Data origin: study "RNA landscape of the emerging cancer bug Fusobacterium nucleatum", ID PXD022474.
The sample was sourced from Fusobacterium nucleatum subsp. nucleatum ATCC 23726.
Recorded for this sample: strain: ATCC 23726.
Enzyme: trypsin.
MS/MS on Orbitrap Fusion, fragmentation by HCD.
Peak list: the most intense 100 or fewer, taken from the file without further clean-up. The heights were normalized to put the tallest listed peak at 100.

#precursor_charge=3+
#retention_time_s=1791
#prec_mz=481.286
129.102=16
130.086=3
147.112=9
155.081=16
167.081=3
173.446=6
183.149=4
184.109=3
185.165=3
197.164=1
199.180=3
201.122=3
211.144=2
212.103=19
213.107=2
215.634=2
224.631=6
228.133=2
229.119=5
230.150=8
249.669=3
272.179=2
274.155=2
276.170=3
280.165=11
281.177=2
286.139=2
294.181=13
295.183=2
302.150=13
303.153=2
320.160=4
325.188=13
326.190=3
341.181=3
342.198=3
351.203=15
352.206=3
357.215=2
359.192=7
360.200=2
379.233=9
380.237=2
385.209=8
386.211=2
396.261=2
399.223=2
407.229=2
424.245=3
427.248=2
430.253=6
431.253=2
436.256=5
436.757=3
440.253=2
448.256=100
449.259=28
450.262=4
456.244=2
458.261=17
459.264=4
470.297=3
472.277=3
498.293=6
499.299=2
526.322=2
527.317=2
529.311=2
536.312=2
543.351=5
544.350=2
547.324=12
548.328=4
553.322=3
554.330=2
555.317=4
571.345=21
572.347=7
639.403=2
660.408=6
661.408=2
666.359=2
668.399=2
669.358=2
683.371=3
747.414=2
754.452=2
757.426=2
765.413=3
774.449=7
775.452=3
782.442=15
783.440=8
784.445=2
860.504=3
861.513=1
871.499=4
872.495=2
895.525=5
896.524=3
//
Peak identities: [(147.112, "y1"), (294.181, "y2"), (351.203, "y3"), (448.256, "y4"), (224.631, "y4^2+"), (547.324, "y5"), (660.408, "y6"), (774.449, "y7"), (871.499, "y8"), (436.256, "y8^2+"), (230.150, "b2"), (359.192, "b3"), (458.261, "b4"), (571.345, "b5"), (668.399, "b6"), (782.442, "b7"), (895.525, "b8"), (129.102, "y1-18"), (130.086, "y1-17"), (276.170, "y2-18"), (757.426, "y7-17"), (341.181, "b3-18"), (440.253, "b4-18"), (765.413, "b7-17"), (543.351, "a5"), (155.081, "int. PG"), (183.149, "int. IP-28"), (184.109, "int. PN-28"), (201.122, "int. EV-28"), (211.144, "int. IP"), (212.103, "int. PN"), (228.133, "int. NL"), (229.119, "int. EV"), (302.150, "int. PGF"), (325.188, "int. IPN"), (357.215, "int. KEV"), (470.297, "int. KEVI"), (213.107, "int. PN 13C"), (295.183, "y2 13C"), (303.153, "int. PGF 13C"), (326.190, "int. IPN 13C"), (352.206, "y3 13C"), (436.757, "y8^2+ 13C"), (449.259, "y4 13C"), (450.262, "y4 13C2"), (459.264, "b4 13C"), (544.350, "a5 13C"), (548.328, "y5 13C"), (572.347, "b5 13C"), (661.408, "y6 13C"), (775.452, "y7 13C"), (783.440, "b7 13C"), (784.445, "b7 13C2"), (872.495, "y8 13C"), (896.524, "b8 13C")]
Proposed peptide: TKEVIPNLVPGFK
Confidence: 99%
Modifications: none
Intensity explained: 77%
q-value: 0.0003
From protein: Efflux transporter, RND family, MFP subunit (HMPREF0397_1343, D5RDQ8)
Taxon: Fusobacterium nucleatum